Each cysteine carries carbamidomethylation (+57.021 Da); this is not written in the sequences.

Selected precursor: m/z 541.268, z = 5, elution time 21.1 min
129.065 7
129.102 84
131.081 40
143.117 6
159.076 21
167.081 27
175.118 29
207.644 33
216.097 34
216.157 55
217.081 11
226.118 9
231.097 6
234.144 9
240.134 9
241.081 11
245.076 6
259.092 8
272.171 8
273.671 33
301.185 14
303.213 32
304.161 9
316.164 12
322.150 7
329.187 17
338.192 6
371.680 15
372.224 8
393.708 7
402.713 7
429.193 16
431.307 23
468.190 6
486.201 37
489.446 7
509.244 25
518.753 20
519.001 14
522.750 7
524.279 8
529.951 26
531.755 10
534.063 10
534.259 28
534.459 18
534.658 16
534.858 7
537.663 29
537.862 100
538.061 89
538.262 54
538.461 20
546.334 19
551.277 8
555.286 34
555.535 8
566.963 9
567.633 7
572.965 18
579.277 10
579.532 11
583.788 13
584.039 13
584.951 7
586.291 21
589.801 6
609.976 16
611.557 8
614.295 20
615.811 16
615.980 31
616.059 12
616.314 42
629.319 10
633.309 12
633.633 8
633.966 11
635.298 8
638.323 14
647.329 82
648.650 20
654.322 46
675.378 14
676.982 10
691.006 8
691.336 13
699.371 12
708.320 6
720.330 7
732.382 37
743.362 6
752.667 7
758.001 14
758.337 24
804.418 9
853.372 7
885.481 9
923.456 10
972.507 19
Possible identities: {"[Gln->pyro-Glu]-QMKDKQDEEQRLKEEEEDKKR": 0.99}
Modified residues: cyclisation to pyroglutamate on the N-terminus; Formula: C110H184N34O43S; Bonds covered: 13 of 20; Taxon: Homo sapiens; Observed mass: 2701.304 Da
Peak annotations: y_1 175.118, y_2 303.213, y_3 431.307, y_3(2+) 216.157, y_4 546.334, y_4(2+) 273.671, y_5 675.378, y_5(2+) 338.192, y_6 804.418, y_6(2+) 402.713, y_8(2+) 531.755, y_12(3+) 529.951, y_13(3+) 572.965, y_14(3+) 615.980, y_15(3+) 654.322, b_4 486.201, b_5 614.295, b_6(2+) 371.680, b_7(2+) 429.193, b_15(3+) 633.633, b_18(3+) 758.001, y_3-NH3(2+) 207.644, y_5-H2O(2+) 329.187, y_6-H2O(2+) 393.708, y_8-H2O(2+) 522.750, b_4-H2O 468.190, prec-H2O(5+) 537.663, prec-NH3(5+) 537.862, internal KDK 372.224, prec-NH3(5+)+i 538.061, prec-NH3(5+)+2i 538.262, prec-NH3(5+)+3i 538.461, y_14(3+)+i 616.314, b_15(3+)+i 633.966, b_18(3+)+i 758.337

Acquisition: Material from Homo sapiens was analysed. Conditions of this sample: clinical group: histologically normal; time: fetal; material: heart; extract: basic reversed-phase peptide fractionation; method: basic reversed-phase fractionation, LTQ Orbitrap Elite; fraction: 19. Protease used: trypsin. Which fragmentation method? HCD.